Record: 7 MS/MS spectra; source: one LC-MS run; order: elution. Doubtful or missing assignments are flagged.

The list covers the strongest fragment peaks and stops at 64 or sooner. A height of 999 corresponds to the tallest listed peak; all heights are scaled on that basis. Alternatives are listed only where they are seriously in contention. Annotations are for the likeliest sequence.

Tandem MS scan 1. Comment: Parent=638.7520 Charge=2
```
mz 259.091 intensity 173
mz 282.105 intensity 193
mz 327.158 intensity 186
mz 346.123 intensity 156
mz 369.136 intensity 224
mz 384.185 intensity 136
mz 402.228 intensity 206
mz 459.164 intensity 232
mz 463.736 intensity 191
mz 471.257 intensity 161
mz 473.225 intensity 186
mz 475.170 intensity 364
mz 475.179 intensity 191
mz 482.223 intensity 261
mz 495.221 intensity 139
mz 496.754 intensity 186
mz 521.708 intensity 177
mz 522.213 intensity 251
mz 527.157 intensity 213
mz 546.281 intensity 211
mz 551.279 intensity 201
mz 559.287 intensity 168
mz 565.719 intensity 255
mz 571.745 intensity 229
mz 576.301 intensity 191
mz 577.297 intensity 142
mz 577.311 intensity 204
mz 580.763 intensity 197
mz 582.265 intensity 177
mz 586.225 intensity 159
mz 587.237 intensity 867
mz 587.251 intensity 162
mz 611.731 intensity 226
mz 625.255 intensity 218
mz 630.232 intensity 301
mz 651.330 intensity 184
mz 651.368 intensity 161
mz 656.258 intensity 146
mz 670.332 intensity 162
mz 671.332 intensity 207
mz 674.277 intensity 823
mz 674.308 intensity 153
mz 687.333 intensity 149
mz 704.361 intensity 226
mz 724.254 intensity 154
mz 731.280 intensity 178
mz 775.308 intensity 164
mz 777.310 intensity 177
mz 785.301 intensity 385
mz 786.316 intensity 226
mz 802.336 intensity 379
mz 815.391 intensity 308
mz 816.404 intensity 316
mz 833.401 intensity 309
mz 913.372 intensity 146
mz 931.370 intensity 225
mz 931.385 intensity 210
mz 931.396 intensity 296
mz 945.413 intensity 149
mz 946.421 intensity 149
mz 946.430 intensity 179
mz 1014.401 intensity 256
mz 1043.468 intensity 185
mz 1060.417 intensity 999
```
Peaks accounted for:
346.123 b3+
402.228 y4-H3PO4+
475.170 b4+
521.708 y9-H2O++
576.301 y6-H3PO4+
586.225 y10-H2O++
587.237 y5+
630.232 precursor-NH3++
656.258 y6-H2O+
674.277 y6+
704.361 y7-H3PO4+
785.301 y7-NH3+
802.336 y7+
833.401 y8-H3PO4+
913.372 y8-H2O+
931.370 y8+
1060.417 y9+
Peptide candidates: {"SEEEQSSSS[Phospho]VK": 0.55, "SEEEQSSS[Phospho]SVK": 0.35, "SEEEQSS[Phospho]SSVK": 0.05}
Observed mass: 1275.489 Da

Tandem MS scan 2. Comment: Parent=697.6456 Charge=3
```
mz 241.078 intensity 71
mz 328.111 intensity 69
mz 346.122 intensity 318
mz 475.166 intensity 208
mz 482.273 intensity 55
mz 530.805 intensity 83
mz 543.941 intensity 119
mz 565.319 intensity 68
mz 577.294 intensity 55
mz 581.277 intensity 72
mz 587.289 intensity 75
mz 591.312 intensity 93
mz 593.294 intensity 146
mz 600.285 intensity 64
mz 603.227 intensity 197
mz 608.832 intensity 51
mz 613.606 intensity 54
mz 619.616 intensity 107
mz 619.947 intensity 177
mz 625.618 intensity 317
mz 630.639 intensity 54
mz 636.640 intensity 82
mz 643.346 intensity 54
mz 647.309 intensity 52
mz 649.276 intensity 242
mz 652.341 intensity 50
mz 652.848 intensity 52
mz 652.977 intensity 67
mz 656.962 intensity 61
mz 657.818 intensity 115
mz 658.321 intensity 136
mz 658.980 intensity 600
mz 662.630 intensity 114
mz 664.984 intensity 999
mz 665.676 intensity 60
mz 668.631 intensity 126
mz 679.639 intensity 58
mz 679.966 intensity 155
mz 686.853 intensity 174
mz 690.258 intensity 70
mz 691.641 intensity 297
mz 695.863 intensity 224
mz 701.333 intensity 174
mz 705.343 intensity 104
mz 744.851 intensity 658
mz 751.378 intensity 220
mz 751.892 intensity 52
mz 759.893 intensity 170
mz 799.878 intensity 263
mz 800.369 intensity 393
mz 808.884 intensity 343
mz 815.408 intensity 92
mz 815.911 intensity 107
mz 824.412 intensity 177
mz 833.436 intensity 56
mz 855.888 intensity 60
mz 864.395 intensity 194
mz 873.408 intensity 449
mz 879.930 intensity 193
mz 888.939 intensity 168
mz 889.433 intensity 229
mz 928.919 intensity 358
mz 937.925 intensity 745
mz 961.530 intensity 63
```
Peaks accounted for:
328.111 b3-H2O+
346.122 b3+
475.166 b4+
530.805 y9++
565.319 y10-H3PO4++
603.227 b5+
608.832 y11-H3PO4++
625.618 y16+++
652.341 y12-H3PO4++
652.848 y12-H3PO4++ isotope
657.818 y11++
658.321 y11++ isotope
664.984 precursor-H3PO4+++
668.631 y17+++
690.258 b6+
691.641 precursor-H2O+++
695.863 y13-H3PO4++
701.333 y12++
705.343 y6+
744.851 y13++
759.893 y14-H3PO4++
799.878 y14-H2O++
800.369 y14-NH3++
808.884 y14++
824.412 y15-H3PO4++
833.436 y7+
864.395 y15-H2O++
873.408 y15++
888.939 y16-H3PO4++
889.433 y16-H3PO4++ isotope
928.919 y16-H2O++
937.925 y16++
961.530 y8+
Peptide candidates: {"SEEEQSSSS[Phospho]VKKDETNVK": 0.75, "SEEEQSSS[Phospho]SVKKDETNVK": 0.25}
Observed mass: 2089.915 Da

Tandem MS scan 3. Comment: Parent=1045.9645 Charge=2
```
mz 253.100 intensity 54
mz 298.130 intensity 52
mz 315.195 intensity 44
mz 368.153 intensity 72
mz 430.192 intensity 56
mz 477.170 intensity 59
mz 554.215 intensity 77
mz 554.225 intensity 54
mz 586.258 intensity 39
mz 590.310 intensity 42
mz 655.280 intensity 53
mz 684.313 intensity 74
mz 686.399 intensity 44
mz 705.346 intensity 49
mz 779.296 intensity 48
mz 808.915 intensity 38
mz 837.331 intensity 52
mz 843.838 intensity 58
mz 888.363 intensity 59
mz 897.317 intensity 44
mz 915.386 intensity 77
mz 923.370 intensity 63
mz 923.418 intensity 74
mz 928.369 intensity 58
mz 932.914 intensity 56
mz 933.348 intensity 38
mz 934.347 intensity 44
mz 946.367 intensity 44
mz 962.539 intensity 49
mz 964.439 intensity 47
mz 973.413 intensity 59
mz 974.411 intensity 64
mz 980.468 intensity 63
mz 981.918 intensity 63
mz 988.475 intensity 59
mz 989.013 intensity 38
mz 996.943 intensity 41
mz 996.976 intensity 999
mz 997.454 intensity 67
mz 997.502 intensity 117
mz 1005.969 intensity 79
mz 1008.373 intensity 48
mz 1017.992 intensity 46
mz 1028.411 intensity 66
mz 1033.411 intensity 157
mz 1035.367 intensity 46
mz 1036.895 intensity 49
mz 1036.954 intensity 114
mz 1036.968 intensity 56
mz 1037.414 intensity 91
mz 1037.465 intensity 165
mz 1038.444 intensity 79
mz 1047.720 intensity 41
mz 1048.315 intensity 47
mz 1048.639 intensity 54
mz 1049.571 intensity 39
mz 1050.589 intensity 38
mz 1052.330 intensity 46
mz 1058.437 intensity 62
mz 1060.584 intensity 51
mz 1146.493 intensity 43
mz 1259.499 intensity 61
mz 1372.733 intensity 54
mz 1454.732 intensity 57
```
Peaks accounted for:
590.310 y5+
705.346 y6+
923.370 b16++
933.348 b9-H3PO4+
934.347 b9-H3PO4+ isotope
996.976 precursor-H3PO4++
1036.954 precursor-H2O++
1037.465 precursor-NH3++
1060.584 y9+
Peptide candidates: {"S[Phospho]EEEQSSSSVKKDETNVK": 0.20, "SEEEQSSSS[Phospho]VKKDETNVK": 0.15, "SEEEQSS[Phospho]SSVKKDETNVK": 0.10, "SEEEQSSS[Phospho]SVKKDETNVK": 0.05}
Observed mass: 2089.914 Da

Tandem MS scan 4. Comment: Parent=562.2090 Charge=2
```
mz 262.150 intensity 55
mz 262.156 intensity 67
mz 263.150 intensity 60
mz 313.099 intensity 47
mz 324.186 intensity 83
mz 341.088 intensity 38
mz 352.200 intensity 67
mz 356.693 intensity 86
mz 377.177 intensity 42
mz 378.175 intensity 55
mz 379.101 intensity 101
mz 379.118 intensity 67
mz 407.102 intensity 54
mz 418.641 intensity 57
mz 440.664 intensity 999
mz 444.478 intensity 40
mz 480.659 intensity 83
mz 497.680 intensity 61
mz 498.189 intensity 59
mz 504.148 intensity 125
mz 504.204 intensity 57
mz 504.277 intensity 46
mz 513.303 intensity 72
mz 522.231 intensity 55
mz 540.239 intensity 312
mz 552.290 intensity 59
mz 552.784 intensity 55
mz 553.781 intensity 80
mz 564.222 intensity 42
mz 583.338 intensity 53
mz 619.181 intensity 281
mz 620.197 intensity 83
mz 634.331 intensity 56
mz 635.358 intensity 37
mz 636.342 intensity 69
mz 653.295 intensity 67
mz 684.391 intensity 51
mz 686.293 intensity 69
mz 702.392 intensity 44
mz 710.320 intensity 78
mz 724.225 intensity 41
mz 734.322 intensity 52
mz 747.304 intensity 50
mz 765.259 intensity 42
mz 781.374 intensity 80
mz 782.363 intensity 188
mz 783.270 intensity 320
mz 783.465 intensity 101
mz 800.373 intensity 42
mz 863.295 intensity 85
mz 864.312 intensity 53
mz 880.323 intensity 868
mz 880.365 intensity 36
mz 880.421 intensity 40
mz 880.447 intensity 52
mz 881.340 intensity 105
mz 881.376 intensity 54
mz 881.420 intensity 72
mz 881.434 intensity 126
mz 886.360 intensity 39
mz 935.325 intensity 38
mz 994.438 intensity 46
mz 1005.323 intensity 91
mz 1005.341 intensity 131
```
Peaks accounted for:
262.150 y2+
341.088 internal-PY[Phospho]
377.177 y3+
379.101 internal-Y[Phospho]Y-CO
407.102 internal-Y[Phospho]Y
440.664 y6++
497.680 y7++
504.148 internal-PY[Phospho]Y
522.231 y4-H2O+
540.239 y4+
619.181 internal-PY[Phospho]YD
765.259 y5-H2O+
783.270 y5+
863.295 y6-NH3+
880.323 y6+
Peptide candidates: {"ENPY[Phospho]YDSR": 0.85, "ENPYY[Phospho]DSR": 0.15}
Error: +1.4 ppm
Observed mass: 1122.403 Da

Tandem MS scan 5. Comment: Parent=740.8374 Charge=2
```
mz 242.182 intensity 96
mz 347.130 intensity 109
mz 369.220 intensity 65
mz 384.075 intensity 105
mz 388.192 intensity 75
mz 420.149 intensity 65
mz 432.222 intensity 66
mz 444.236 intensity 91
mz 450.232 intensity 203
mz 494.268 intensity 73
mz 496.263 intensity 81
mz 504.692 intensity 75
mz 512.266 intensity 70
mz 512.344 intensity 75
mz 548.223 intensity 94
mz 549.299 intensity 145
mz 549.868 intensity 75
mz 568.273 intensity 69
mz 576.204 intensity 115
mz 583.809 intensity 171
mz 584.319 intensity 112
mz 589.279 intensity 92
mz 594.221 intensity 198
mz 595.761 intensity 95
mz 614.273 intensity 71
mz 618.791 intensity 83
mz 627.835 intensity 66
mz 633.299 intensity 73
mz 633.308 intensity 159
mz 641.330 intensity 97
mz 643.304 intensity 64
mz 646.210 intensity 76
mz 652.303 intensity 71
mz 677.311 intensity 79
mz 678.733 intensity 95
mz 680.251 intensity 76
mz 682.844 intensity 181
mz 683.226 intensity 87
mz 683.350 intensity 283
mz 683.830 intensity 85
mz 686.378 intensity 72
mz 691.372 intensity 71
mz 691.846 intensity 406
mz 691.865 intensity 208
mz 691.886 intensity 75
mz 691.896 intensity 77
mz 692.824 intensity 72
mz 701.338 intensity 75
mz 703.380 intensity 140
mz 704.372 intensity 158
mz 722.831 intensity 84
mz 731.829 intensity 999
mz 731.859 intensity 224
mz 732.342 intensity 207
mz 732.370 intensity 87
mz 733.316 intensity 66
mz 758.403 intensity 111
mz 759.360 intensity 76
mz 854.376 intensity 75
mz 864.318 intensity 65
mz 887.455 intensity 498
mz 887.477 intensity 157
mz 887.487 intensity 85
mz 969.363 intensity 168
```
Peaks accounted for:
384.075 b3+
444.236 y8++
549.299 y10++
576.204 b5-H2O+
583.809 y11-H3PO4++
594.221 b5+
618.791 b12-H3PO4++
691.846 precursor-H3PO4++
703.380 y6+
731.829 precursor-H2O++
887.455 y8+
Peptide candidates: {"ESS[Phospho]PIPSPTSDRK": 0.85, "ES[Phospho]SPIPSPTSDRK": 0.05}
Error: -0.3 ppm
Observed mass: 1479.660 Da

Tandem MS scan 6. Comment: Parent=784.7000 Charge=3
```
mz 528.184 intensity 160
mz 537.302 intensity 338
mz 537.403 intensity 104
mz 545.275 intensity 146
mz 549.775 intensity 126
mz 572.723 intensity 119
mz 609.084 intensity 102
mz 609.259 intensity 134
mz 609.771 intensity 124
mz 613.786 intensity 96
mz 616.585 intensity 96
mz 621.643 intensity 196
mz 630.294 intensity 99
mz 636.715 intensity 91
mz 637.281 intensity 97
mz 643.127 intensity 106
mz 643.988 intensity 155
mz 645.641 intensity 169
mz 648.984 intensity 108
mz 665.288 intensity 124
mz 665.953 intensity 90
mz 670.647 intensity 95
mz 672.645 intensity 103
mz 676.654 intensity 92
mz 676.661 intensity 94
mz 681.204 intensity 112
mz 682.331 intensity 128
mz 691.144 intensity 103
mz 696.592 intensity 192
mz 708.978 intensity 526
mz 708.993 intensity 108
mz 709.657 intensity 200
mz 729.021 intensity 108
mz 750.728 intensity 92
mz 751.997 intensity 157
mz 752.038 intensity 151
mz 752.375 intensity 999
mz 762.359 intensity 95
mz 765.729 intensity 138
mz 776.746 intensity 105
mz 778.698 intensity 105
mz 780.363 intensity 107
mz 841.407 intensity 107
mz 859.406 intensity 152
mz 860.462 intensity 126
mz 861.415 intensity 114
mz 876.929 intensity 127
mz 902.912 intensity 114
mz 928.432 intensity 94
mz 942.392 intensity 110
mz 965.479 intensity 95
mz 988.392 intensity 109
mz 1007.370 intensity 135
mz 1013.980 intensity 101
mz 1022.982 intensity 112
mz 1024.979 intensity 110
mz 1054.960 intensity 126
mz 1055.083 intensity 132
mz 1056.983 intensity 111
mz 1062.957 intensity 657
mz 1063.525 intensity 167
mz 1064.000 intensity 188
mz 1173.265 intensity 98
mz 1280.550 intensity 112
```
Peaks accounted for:
537.302 b5-H3PO4+
708.978 y18+++
752.038 precursor-H3PO4+++
762.359 y13++
778.698 precursor-H2O+++
841.407 b15++
859.406 y15++
928.432 y8+
1013.980 y18-H3PO4++
1054.960 b18++
1062.957 y18++
Peptide candidates: {"VKPET[Phospho]PPRQSHSGSISPY[Phospho]PK": 0.65, "VKPET[Phospho]PPRQSHSGSIS[Phospho]PYPK": 0.15}
Observed mass: 2351.078 Da

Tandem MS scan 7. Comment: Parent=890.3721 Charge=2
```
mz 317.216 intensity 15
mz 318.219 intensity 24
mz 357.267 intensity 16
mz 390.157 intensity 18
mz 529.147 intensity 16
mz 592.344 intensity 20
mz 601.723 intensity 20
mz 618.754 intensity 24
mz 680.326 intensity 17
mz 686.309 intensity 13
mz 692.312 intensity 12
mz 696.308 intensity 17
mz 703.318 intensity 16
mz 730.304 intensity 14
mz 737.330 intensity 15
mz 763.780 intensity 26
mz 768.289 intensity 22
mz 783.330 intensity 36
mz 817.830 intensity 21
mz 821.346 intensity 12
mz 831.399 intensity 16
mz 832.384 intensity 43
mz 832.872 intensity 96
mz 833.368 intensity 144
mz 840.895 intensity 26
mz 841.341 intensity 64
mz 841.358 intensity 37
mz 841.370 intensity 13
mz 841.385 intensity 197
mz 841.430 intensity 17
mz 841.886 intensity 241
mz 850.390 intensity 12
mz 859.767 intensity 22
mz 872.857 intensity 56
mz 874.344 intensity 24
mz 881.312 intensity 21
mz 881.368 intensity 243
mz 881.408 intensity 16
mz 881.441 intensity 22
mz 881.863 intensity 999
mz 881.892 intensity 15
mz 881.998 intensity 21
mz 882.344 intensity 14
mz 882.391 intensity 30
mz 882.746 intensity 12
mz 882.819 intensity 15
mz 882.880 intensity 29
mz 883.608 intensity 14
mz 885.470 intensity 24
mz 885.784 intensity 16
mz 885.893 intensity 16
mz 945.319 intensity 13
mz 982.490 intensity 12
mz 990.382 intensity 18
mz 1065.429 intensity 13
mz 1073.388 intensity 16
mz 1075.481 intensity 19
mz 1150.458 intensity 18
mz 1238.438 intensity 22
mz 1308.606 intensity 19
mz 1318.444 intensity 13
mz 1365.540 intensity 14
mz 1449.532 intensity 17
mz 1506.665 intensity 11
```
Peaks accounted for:
317.216 y3+
592.344 y5+
730.304 b7-H3PO4+
817.830 y14-NH3++
841.385 precursor-H3PO4++
841.886 precursor-H3PO4++ isotope
881.368 precursor-H2O++
881.863 precursor-NH3++
1318.444 b11-NH3+
1365.540 b12-H3PO4+
Peptide candidates: {"QS[Phospho]SSSRDDNMFQIGK": 0.20, "QSSSS[Phospho]RDDNMFQIGK": 0.15, "QSS[Phospho]SSRDDNMFQIGK": 0.15, "QSSS[Phospho]SRDDNMFQIGK": 0.10}
Observed mass: 1778.730 Da

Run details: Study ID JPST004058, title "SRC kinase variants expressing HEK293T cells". The sample derives from Homo sapiens. Sample details: strain: HEK293T; material: cell lysate; extract: TiO2 phosphopeptide enrichment. The proteins underwent trypsin digestion.